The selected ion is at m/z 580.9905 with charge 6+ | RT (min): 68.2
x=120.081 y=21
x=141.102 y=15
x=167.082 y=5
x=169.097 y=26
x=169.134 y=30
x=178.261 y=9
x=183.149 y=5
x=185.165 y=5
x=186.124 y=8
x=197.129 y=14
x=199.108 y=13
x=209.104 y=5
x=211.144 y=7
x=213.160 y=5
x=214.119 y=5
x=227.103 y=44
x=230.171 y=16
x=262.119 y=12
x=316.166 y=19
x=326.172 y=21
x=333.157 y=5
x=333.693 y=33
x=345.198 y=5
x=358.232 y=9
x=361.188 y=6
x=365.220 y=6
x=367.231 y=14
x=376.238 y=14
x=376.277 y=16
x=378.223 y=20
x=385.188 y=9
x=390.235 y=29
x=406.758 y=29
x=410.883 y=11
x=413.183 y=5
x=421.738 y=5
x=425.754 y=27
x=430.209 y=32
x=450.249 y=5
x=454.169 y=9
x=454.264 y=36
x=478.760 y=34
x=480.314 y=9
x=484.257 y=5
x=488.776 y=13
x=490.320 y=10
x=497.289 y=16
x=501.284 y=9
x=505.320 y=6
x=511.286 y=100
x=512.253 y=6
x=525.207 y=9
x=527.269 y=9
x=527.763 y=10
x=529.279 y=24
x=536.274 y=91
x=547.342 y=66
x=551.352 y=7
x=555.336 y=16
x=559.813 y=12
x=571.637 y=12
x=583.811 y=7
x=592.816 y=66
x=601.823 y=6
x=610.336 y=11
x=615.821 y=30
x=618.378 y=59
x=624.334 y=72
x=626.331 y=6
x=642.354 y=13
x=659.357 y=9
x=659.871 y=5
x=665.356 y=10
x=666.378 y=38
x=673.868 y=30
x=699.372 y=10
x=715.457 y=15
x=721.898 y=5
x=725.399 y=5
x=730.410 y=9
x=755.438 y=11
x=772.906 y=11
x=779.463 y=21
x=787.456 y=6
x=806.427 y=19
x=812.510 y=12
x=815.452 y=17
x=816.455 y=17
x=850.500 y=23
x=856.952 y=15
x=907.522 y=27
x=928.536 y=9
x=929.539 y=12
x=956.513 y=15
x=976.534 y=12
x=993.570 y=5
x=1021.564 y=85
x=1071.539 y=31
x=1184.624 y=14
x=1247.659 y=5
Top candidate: [TMT6plex]-HIADLAGNPEVILPVPAFNVIN[Deamidated]GGSHAGNK[TMT6plex] (confidence 99%)
Mods: a TMT 6/10/11-plex tag on the N-terminus, deamidation on N22 and a TMT 6/10/11-plex tag on K30 | Theoretical neutral mass: 3479.8931 Da | Explained intensity: 82% | Neutral mass: 3479.899 Da | Stretches of unproven order: L13-V15, P16-A17
Peaks accounted for:
120.081 → immonium F
141.102 → int. PA-CO
169.097 → int. PA
169.134 → int. PV-CO
183.149 → int. LP-CO
185.165 → int. VI-CO
186.124 → int. NV-CO
197.129 → int. PV
199.108 → int. PE-CO
209.104 → int. HA
211.144 → int. LP
213.160 → int. VI
214.119 → int. NV
227.103 → int. PE
230.171 → tag ion
262.119 → int. FN
316.166 → int. PAF
326.172 → int. PEV
333.157 → int. AFN
333.693 → b4^2+
361.188 → int. FNV
365.220 → int. PVPA
367.231 → b1
376.277 → y1
378.223 → y5^2+
390.235 → b5^2+
421.738 → y6^2+
425.754 → b6^2+
430.209 → int. PAFN
450.249 → y7^2+
454.264 → b7^2+
478.760 → y8^2+
480.314 → b2
490.320 → y2
511.286 → b8^2+
527.269 → y9-H2O^2+
527.763 → y9-NH3^2+
529.279 → int. PAFNV
536.274 → y9^2+
547.342 → y3
551.352 → b3
559.813 → b9^2+
571.637 → y15^3+
583.811 → y10-H2O^2+
592.816 → y10^2+
615.821 → b10-NH3^2+
618.378 → y4
624.334 → b10^2+
626.331 → int. PVPAFN
642.354 → y11^2+
665.356 → b11-NH3^2+
666.378 → b4
673.868 → b11^2+
699.372 → y12^2+
721.898 → b12-NH3^2+
730.410 → b12^2+
755.438 → y5
772.906 → y13^2+
779.463 → b5
850.500 → b6
856.952 → y15^2+
907.522 → b7
956.513 → y8
993.570 → a8
1021.564 → b8
1071.539 → y9
1184.624 → y10
1247.659 → b10

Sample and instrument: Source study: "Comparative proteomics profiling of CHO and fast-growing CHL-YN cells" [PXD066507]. The specimen is from Cricetulus griseus. Experimental condition: tmt channels: CHO-K1-IgG cells, CHL-YN-IgG cells, lung tissue (triplicates); fraction: 12. The digest was prepared with trypsin. Note that the data were acquired on Orbitrap Fusion Lumos with HCD fragmentation.